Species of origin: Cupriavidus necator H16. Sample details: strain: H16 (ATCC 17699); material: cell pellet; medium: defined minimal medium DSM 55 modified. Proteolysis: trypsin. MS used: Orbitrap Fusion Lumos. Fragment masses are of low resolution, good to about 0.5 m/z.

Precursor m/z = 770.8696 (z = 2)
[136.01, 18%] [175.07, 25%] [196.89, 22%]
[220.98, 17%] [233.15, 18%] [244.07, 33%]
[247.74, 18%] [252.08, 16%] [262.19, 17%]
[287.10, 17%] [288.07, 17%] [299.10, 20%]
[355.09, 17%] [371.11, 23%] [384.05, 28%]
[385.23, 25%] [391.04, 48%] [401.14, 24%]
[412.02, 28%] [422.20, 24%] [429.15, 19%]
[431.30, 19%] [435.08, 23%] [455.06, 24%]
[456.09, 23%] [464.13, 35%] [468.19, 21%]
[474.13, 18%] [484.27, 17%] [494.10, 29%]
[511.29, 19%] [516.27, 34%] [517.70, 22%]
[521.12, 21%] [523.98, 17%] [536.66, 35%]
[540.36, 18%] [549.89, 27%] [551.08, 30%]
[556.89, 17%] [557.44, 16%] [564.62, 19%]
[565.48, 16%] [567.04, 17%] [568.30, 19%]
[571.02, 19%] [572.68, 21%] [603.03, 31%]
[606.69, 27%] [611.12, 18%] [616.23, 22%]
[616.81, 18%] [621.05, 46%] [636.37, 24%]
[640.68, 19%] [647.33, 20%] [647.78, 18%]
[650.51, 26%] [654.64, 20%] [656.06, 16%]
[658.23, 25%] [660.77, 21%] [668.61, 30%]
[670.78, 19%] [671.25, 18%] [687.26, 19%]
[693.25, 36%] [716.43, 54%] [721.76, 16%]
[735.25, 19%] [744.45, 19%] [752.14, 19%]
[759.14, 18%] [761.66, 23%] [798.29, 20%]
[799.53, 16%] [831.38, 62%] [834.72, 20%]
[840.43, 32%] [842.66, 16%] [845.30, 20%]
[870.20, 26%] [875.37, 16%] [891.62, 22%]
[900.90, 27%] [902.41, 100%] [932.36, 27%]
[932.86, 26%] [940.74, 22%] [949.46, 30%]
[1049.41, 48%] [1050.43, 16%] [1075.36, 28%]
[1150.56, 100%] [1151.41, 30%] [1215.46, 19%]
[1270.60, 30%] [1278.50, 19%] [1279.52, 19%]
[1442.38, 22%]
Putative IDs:
  GEGM[Oxidation]TFADISEVIR - 99%
Mods: oxidation on M4
Formula: C65H105N17O24S
Theoretical neutral mass: 1539.7239 Da
Matched intensity: 26%
Bond coverage: 8 of 13
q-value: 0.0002
Protein's organism: Cupriavidus necator
Observed mass: 1539.725 Da
Residues the ladder does not order: G1-G3, I9-S10, E11-I13
Marked peaks: 175.07 = y1; 244.07 = b3; 391.04 = b4; 464.13 = a5; 474.13 = b5-18; 516.27 = y4; 611.12 = a6; 716.43 = y6; 761.66 = prec-18^2; 831.38 = y7; 902.41 = y8; 1049.41 = y9; 1050.43 = y9 iso1; 1150.56 = y10; 1151.41 = y10 iso1